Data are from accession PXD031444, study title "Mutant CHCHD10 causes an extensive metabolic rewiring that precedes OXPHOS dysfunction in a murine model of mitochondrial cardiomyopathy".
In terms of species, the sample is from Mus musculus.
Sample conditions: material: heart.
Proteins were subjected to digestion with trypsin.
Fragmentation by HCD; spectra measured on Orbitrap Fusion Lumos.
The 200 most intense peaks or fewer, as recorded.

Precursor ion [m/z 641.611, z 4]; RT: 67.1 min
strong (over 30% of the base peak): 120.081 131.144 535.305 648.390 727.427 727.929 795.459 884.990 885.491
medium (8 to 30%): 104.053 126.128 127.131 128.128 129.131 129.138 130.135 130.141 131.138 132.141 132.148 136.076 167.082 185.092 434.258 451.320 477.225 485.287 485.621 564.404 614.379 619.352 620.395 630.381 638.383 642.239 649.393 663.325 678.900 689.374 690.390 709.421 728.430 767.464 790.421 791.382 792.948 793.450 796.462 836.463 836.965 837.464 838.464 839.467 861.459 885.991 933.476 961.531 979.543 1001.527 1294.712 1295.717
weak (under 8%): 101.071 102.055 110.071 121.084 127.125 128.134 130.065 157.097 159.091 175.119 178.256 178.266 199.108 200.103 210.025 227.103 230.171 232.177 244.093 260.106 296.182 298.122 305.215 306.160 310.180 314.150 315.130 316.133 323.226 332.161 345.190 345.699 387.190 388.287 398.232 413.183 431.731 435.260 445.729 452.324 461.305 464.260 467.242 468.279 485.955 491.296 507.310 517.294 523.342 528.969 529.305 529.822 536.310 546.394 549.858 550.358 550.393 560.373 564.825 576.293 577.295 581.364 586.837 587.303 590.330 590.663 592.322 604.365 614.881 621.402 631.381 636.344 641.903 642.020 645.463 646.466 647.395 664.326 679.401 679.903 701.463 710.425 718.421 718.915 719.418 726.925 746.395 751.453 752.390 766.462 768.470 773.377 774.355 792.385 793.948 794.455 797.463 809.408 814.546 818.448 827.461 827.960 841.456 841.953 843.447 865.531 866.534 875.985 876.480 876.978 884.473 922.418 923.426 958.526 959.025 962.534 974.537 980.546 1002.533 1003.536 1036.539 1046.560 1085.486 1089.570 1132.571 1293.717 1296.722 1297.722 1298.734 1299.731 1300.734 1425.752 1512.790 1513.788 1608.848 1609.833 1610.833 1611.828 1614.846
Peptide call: [+304.2071]-ETLFPSMPEEQRLHLK[+304.2071] 0.99
Chemical formula: C103[13C]14H189N25[15N]4O32S; Backbone bonds with an ion: 14 of 15; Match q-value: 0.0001; Source protein: Titin (Ttn, A2ASS6); Protein positions: 4045-4060; Measured neutral mass: 2562.415 Da
Peak assignments:
* 451.320 = y1
* 564.404 = y2
* 701.463 = y3
* 814.546 = y4
* 549.858 = y6^2
* 614.379 = y7^2
* 678.900 = y8^2
* 727.427 = y9^2
* 485.287 = y9^3
* 792.948 = y10^2
* 528.969 = y10^3
* 836.463 = y11^2
* 884.990 = y12^2
* 590.330 = y12^3
* 958.526 = y13^2
* 434.258 = b1
* 535.305 = b2
* 648.390 = b3
* 795.459 = b4
* 979.543 = b6
* 546.394 = y2-H2O
* 718.421 = y9-H2O^2
* 718.915 = y9-NH3^2
* 827.461 = y11-H2O^2
* 875.985 = y12-H2O^2
* 876.480 = y12-NH3^2
* 517.294 = b2-H2O
* 630.381 = b3-H2O
* 961.531 = b6-H2O
* 507.310 = a2
* 620.395 = a3
* 767.464 = a4
* 157.097 = internal PS-CO
* 167.082 = internal PS-H2O
* 185.092 = internal PS
* 199.108 = internal PE-CO
* 227.103 = internal PE
* 298.122 = internal PSM-H2O
* 314.150 = internal FPS-H2O
* 316.133 = internal PSM
* 332.161 = internal FPS
* 413.183 = internal PSMP
* 101.071 = imm. Q
* 102.055 = imm. E
* 104.053 = imm. M
* 110.071 = imm. H
* 120.081 = imm. F
* 305.215 = whole tag
* 126.128 = reporter ion
* 127.125 = reporter ion
* 127.131 = reporter ion
* 128.128 = reporter ion
* 128.134 = reporter ion
* 129.131 = reporter ion
* 129.138 = reporter ion
* 130.135 = reporter ion
* 130.141 = reporter ion
* 131.138 = reporter ion
* 131.144 = reporter ion
* 132.141 = reporter ion
* 132.148 = reporter ion
* 121.084 = imm. F M+1
* 435.260 = b1 M+1
* 452.324 = y1 M+1
* 485.621 = y9^3 M+1
* 485.955 = y9^3 M+2
* 529.305 = y10^3 M+1
* 536.310 = b2 M+1
* 550.358 = y6^2 M+1
* 590.663 = y12^3 M+1
* 614.881 = y7^2 M+1
* 621.402 = a3 M+1
* 631.381 = b3-H2O M+1
* 649.393 = b3 M+1
* 679.401 = y8^2 M+1
* 679.903 = y8^2 M+2
* 719.418 = y9-NH3^2 M+1
* 727.929 = y9^2 M+1
* 728.430 = y9^2 M+2
* 768.470 = a4 M+1
* 793.450 = y10^2 M+1
* 793.948 = y10^2 M+2
* 794.455 = y10^2 M+3
* 796.462 = b4 M+1
* 797.463 = b4 M+2
* 827.960 = y11-H2O^2 M+1
* 836.965 = y11^2 M+1
* 837.464 = y11^2 M+2
* 876.978 = y12-NH3^2 M+1
* 885.491 = y12^2 M+1
* 885.991 = y12^2 M+2
* 959.025 = y13^2 M+1
* 962.534 = b6-H2O M+1
* 980.546 = b6 M+1